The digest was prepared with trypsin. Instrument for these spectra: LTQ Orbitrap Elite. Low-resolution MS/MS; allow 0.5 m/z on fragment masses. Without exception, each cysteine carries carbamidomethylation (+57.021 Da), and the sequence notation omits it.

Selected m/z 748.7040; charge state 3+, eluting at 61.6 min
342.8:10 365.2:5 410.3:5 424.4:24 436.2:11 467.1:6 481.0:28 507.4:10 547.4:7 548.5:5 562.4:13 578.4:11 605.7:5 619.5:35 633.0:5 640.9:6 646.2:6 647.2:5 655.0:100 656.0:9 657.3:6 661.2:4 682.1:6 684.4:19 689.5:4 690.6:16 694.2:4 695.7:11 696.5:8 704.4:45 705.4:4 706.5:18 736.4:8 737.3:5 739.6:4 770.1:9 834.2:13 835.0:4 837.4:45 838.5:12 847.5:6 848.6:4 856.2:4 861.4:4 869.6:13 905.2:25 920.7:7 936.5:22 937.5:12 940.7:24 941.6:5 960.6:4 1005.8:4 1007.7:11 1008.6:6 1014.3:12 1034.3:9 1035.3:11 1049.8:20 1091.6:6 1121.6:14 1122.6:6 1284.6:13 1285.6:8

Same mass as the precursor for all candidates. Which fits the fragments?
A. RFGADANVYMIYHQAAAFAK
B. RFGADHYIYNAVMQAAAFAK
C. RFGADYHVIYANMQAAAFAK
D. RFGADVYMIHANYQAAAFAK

The answer is B. Per candidate, the matched b and y ions number 14 for A, 28 for B, 18 for C and 14 for D.

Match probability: 0.99
Assignments:
365.2: y3
436.2: y4
507.4: y5
578.4: y6
706.5: y7
837.4: y8
936.5: y9
1007.7: y10
1121.6: y11
1284.6: y12
547.4: b5
684.4: b6
342.8: b6^2+
847.5: b7
424.4: b7^2+
960.6: b8
481.0: b8^2+
562.4: b9^2+
619.5: b10^2+
655.0: b11^2+
704.4: b12^2+
770.1: b13^2+
834.2: b14^2+
869.6: b15^2+
905.2: b16^2+
940.7: b17^2+
1014.3: b18^2+
1049.8: b19^2+
689.5: y7-NH3
838.5: y8 isotope
937.5: y9 isotope
1008.6: y10 isotope
1122.6: y11 isotope
1285.6: y12 isotope